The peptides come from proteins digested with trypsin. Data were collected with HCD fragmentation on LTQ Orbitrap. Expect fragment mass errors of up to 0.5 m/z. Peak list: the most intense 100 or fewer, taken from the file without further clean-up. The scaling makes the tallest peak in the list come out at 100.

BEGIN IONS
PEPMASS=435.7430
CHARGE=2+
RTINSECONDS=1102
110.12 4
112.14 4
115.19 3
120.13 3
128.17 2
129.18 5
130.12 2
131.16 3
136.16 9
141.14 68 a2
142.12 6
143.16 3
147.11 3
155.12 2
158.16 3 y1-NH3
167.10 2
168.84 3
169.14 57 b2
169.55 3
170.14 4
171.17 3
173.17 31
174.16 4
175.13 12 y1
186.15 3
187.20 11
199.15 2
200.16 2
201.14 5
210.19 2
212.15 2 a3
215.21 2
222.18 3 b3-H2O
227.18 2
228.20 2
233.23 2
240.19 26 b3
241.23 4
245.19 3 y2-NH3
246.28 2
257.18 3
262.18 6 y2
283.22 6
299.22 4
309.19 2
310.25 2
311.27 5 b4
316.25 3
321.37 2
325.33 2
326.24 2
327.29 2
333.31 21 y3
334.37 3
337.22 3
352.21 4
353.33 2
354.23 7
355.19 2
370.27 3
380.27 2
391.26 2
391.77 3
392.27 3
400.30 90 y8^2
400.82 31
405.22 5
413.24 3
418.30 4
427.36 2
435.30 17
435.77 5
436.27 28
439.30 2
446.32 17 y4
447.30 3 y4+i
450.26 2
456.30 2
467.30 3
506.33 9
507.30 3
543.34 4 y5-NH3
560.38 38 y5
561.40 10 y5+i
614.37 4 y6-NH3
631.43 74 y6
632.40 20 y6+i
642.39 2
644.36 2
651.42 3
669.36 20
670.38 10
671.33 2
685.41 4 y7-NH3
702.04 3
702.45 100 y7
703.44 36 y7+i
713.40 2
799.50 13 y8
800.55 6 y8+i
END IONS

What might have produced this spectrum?
APAANLASR, confident

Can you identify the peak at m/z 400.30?
That peak, m/z 400.30, is y8^2: the last 8 residues (PAANLASR), charge 2+.

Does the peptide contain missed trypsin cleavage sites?
No site was missed.

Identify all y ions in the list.
y1, y2, y3, y4, y5, y6, y7 and y8.

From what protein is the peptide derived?
Serine/arginine repetitive matrix protein 2 (Srrm2, Q8BTI8), residues 2175 to 2183.